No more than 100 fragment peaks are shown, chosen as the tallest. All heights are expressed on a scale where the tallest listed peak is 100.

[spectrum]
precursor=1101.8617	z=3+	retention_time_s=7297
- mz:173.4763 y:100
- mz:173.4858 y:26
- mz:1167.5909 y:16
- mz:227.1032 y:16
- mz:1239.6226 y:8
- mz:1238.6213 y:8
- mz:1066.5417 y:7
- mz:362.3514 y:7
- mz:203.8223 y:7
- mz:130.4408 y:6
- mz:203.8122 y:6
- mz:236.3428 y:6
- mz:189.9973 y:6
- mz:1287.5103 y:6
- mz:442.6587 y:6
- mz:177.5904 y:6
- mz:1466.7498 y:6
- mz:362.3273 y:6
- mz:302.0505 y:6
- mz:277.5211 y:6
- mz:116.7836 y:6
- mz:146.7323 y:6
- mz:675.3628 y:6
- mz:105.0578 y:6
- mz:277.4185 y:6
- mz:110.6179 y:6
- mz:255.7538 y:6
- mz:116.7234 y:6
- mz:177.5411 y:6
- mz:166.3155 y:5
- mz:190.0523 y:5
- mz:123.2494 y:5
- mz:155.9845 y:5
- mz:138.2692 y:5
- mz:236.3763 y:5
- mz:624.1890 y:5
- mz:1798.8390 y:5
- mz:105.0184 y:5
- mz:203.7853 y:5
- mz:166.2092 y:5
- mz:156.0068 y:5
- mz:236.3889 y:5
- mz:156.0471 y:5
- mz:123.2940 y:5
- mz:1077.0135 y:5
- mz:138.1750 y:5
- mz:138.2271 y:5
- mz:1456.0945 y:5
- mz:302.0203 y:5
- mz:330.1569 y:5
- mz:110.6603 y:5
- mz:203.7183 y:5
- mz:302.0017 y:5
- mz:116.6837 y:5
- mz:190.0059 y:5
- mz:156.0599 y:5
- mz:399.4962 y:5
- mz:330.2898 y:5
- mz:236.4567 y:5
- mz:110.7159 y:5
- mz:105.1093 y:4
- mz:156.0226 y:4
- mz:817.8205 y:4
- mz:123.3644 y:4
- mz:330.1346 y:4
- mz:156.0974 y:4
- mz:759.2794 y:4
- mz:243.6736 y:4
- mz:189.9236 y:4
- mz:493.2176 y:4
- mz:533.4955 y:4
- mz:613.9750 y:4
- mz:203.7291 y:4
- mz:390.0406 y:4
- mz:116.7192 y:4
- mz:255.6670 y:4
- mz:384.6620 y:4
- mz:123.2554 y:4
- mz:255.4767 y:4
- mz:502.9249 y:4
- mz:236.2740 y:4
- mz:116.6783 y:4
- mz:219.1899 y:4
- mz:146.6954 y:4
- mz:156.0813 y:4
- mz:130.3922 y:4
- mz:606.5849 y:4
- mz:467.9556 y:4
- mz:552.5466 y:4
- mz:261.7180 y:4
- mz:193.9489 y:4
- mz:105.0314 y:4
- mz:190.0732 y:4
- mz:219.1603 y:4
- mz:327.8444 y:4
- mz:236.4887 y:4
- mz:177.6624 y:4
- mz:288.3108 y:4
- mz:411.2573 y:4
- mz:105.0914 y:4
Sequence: NPDGSTVEEGDDAPELLVNLATDYLNMGVVR, 60%
Measured neutral mass: 3302.563 Da
Ions assigned: 1167.5909 y10, 1239.6226 y11 isotope, 1238.6213 y11, 1066.5417 y9, 1287.5103 b13, 675.3628 y6

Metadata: The sample under study is from Nitratidesulfovibrio vulgaris str. Hildenborough. Cell pellets freeze-thaw lysed, deoxycholate, DTT/IAA, in-solution trypsin digestion, BSA spike, C18 ziptip desalting; nanoLC C18 120-min gradient, Orbitrap Fusion positive mode, CID MS2 in ion trap, label-free. Recorded for this sample: strain: Hildenborough DSM 644; material: whole cell pellet; treatment: no sulfamethoxazole; dose: 0 µM; medium: hydrogen, acetate, sulfate; time: day 31, late stationary phase; extract: tryptic digest of crude extract. The protease here was trypsin. These are HCD spectra acquired on Orbitrap Fusion.